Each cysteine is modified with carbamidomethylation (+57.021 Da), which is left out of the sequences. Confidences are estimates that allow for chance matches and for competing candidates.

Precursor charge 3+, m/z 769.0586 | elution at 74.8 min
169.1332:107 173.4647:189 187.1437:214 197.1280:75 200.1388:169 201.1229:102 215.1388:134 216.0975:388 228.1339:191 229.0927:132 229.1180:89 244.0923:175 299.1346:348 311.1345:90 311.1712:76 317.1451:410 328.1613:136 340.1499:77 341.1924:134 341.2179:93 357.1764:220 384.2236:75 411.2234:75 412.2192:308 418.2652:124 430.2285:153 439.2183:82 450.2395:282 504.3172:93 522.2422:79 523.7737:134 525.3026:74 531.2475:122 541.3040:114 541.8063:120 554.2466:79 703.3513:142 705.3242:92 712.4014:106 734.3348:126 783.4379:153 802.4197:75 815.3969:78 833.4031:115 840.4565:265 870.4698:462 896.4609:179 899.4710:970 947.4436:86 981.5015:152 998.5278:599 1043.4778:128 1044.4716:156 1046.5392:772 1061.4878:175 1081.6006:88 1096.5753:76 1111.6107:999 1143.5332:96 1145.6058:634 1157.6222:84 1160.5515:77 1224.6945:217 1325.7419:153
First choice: QDLVDYVNNVVFPVNTFHGK 99%
PTMs: none; Molecular formula: C106H157N27O31; Monoisotopic mass: 2304.1539 Da; Error: +0.0 ppm; Explained intensity: 48%; Backbone bonds with an ion: 12 of 19; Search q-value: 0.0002; Measured neutral mass: 2304.154 Da
Explained peaks: 899.4710 y8, 1046.5392 y9, 1145.6058 y10, 216.0975 a2, 412.2192 internal PVNT, 450.2395 y8²⁺, 357.1764 b3, 1061.4878 b9, 244.0923 b2, 703.3513 y6, 328.1613 internal VNN, 341.1924 y3, 523.7737 y9²⁺, 229.0927 internal NN, 1043.4778 b9-H2O, 734.3348 b6, 833.4031 b7, 169.1332 internal PV-CO, 201.1229 internal DL-CO, 1143.5332 b10-NH3, 229.1180 internal DL, 947.4436 b8, 439.2183 b4-NH3, 554.2466 b5-NH3, 815.3969 b7-H2O, 340.1499 b3-NH3, 1160.5515 b10, 311.1712 internal PVN, 802.4197 y7, 197.1280 internal PV

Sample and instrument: Cleaved with trypsin. Precursors were fragmented using HCD; instrument: Orbitrap Fusion.